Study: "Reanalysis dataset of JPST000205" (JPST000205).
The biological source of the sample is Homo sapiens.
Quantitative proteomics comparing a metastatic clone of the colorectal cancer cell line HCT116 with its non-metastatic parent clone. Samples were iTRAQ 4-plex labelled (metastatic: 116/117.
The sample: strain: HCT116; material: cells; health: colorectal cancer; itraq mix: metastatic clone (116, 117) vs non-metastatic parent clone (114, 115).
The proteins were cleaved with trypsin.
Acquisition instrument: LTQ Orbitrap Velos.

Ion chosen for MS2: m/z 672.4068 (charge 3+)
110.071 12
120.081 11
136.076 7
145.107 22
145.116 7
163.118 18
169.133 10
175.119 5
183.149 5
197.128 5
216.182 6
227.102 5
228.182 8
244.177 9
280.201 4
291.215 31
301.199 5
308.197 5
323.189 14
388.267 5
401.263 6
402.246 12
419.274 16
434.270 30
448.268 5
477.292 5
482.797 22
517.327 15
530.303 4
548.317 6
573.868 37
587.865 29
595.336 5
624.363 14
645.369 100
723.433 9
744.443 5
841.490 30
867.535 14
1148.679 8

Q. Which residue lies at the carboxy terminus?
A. Lysine, written K.

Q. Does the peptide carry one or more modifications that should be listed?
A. Yes, it has an iTRAQ 4-plex tag on the N-terminus, an iTRAQ 4-plex tag on K5 and an iTRAQ 4-plex tag on K14.

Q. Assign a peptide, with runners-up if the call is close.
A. {"(+144.10)-VFGFK(+144.10)PPIPVPEQK(+144.10)": "almost certain"}

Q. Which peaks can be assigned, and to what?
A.
291.215  y1
419.274  y2
548.317  y3
645.369  y4
323.189  y4^2
744.443  y5
841.490  y6
1148.679  y9
244.177  b1
448.268  b3
595.336  b4
867.535  b5
434.270  b5^2
482.797  b6^2
587.865  b8^2
401.263  y2-H2O
402.246  y2-NH3
530.303  y3-H2O
216.182  a1
169.133  internal-PV-CO
197.128  internal-PV
227.102  internal-PE
308.197  internal-PPI
477.292  internal-GFK(+144.10)
517.327  internal-FK(+144.10)P
624.363  internal-FGFK(+144.10)
120.081  imm(F)